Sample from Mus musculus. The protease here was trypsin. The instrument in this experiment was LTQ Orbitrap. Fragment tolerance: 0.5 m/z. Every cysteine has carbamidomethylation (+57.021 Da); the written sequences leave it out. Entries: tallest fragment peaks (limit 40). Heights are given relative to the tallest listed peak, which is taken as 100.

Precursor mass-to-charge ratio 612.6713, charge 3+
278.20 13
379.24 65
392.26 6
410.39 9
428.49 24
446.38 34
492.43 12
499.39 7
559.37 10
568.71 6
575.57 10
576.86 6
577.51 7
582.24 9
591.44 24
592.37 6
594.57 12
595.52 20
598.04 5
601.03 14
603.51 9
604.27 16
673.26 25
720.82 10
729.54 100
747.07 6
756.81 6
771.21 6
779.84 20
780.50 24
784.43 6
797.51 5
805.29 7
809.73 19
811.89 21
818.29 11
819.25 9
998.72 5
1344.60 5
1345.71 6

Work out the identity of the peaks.
  278.20 y2
  379.24 y3
  492.43 y4
  591.44 y5
  582.24 y10²⁺
  818.29 y15²⁺
  575.57 b6
  1344.60 b13
  673.26 b13²⁺
  729.54 b14²⁺
  779.84 b15²⁺
  809.73 y15-H2O²⁺
  771.21 b15-H2O²⁺
  592.37 y5+i

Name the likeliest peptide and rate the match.
TVSSEAVSLLEEVITPR[Label:13C(6)]
Confidence: firm
Other contenders: none

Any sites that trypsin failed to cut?
The peptide contains none.